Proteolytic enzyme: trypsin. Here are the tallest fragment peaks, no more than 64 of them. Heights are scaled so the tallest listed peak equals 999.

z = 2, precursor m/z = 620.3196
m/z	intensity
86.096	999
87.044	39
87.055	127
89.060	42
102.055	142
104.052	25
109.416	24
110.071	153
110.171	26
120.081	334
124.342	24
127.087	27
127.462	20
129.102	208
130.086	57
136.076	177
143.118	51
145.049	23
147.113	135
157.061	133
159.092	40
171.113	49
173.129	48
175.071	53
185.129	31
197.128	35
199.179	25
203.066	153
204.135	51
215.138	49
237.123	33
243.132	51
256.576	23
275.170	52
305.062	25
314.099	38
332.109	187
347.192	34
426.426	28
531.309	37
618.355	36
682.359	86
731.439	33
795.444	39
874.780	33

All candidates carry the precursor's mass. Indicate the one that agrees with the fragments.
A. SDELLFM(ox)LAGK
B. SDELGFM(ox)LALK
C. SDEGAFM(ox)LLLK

Candidate A: SDELLFM(ox)LAGK. Series b and y, matched ions: 7 for A, 4 for B and 3 for C.

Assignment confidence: 99%
Marked peaks: {"86.096": "immonium L/I", "102.055": "immonium E", "104.052": "immonium M", "120.081": "immonium F", "129.102": "y(1)-H2O", "130.086": "y(1)-NH3", "147.113": "y(1)", "175.071": "a(2)", "185.129": "int. LA", "203.066": "b(2)", "204.135": "y(2)", "215.138": "int. EL-CO", "243.132": "int. EL", "275.170": "y(3)", "314.099": "b(3)-H2O", "332.109": "b(3)", "682.359": "y(6)", "731.439": "y(7)-CH4SO", "795.444": "y(7)"}